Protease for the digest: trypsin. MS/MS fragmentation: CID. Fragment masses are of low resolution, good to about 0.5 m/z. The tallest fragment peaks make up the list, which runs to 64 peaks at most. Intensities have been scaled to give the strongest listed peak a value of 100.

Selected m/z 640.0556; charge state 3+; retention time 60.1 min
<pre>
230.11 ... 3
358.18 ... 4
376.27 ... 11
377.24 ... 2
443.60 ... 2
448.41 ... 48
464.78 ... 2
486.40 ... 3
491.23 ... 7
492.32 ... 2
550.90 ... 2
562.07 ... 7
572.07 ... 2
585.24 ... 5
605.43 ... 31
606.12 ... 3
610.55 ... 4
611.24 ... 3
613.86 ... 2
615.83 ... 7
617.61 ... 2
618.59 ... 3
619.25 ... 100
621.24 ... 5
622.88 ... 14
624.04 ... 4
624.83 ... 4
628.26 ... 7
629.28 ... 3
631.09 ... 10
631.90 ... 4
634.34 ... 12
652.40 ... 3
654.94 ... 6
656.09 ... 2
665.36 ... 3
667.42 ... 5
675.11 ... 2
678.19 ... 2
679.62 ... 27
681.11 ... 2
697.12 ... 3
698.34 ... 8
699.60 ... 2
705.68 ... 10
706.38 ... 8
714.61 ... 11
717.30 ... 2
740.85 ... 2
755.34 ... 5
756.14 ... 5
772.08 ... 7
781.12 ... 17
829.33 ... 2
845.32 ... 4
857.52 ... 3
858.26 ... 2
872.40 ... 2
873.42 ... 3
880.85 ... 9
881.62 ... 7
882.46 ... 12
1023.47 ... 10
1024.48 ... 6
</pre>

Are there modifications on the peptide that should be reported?
Yes, the peptide is modified: a TMT 6/10/11-plex tag on the N-terminus and a TMT 6/10/11-plex tag on K12.

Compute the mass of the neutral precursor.
1917.145 Da, which is the difference m/z − 1.00728 multiplied by 3.

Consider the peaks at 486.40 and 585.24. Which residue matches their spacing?
With a residue mass of 99.07, valine (V) matches the gap of 98.84.

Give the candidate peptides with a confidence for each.
[TMT6plex]-QQVLPLDSIYRK[TMT6plex]
Confidence in the match: 0.99

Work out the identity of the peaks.
y(1) 376.27
y(5)^2 448.41
y(9)^2 667.42
y(11)^2 781.12
b(2) 486.40
b(3) 585.24
b(4) 698.34
b(7) 1023.47
precursor-H2O^3 634.34
y(1) iso1 377.24
b(7) iso1 1024.48

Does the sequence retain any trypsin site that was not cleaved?
Yes: after R11 (1 in all).

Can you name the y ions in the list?
y1, y5, y9 and y11.

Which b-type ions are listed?
b2, b3, b4 and b7.

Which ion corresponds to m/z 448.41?
Peak m/z 448.41 -> y(5)^2: the last 5 residues (SIYRK), charge 2+.